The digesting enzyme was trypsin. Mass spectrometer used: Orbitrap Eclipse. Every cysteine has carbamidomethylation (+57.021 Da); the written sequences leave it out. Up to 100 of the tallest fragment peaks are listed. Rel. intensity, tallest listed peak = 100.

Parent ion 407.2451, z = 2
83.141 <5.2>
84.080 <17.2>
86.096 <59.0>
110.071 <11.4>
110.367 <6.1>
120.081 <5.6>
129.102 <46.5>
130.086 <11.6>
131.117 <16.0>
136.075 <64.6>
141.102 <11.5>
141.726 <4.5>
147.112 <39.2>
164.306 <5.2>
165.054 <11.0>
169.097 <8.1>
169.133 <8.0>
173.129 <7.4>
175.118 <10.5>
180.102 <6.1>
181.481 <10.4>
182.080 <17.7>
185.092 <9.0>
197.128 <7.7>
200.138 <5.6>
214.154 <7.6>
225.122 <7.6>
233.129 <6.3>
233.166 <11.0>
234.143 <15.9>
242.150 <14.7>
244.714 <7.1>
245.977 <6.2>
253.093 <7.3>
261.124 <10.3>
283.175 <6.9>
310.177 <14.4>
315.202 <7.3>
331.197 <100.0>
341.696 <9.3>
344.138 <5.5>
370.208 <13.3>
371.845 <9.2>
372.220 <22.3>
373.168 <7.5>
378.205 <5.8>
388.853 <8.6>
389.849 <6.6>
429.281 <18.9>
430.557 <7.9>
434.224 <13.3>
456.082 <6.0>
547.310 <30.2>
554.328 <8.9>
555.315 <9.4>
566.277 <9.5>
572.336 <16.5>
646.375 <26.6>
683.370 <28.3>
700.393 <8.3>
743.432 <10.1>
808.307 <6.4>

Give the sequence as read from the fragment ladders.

With a charge of 2+, the precursor at m/z 407.2451 amounts to 812.476 Da as a neutral molecule.

With water plus a proton (19.018) as the starting point, the y ladder from the C-terminus reads:
y1 147.112: +128.094 = K
y2 234.143: +87.031 = S
y3 331.197: +97.054 = P
y5 572.336: +241.139 = a gap that fits L/I + Q (order open)
y6 700.393: +128.057 = Q
MH+ exceeds the last y ion by 113.09, corresponding to L/I

The b ladder begins at 1.007 (a proton) and is read from the N-terminus:
b2 242.150: +241.143 = a gap that fits L/I + Q (order open)
b3 370.208: +128.058 = Q

Across the two ladders, b 370.208 to the complement of y 331.197: 113.09 = L/I

LQQIPSK, calculated mass 812.476 Da, is the peptide that was matched. The masses do not tell L from I, so that choice is not read from the ladders.

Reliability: 0.99
Annotated peaks:
84.080 imm(K-NH3)
86.096 imm(L/I)
129.102 y1-H2O
130.086 y1-NH3
147.112 y1
214.154 a2
225.122 b2-NH3
234.143 y2
242.150 b2
331.197 y3
341.696 y6-H2O(2+)
370.208 b3
554.328 y5-H2O
555.315 y5-NH3
572.336 y5
683.370 y6-NH3
700.393 y6